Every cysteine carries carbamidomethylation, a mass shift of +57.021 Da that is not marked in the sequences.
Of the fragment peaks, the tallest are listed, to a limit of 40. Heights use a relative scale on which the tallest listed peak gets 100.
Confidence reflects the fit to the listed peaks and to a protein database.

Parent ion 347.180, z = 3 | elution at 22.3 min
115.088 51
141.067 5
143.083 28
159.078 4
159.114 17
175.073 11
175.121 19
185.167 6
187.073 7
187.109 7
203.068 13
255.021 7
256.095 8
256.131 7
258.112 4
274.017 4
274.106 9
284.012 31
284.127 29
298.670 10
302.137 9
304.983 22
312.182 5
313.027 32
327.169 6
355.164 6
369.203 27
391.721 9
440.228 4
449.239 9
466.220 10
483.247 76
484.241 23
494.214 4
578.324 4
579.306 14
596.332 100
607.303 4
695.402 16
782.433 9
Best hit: AADSVLNGHR, 90%
Share of listed intensity explained: 76%
Backbone bonds with an ion: 8 of 9
Organism: Homo sapiens
Neutral mass: 1038.518 Da
Stretches of unproven order: none
Identified fragments:
  175.121 y1
  312.182 y2
  369.203 y3
  483.247 y4
  596.332 y5
  298.670 y5 2+
  695.402 y6
  782.433 y7
  391.721 y7 2+
  449.239 y8 2+
  143.083 b2
  258.112 b3
  466.220 y4-NH3
  579.306 y5-NH3
  440.228 y8-H2O 2+
  115.088 a2
  159.078 internal AD-CO
  159.114 internal SV-CO
  175.073 internal DS-CO
  187.073 internal AD
  187.109 internal SV
  203.068 internal DS
  256.095 internal ADS-H2O
  274.106 internal ADS
  284.127 internal DSV-H2O
  302.137 internal DSV

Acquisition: The sample derives from Homo sapiens. Peptides were produced with trypsin as the protease. Peptides were fragmented with HCD.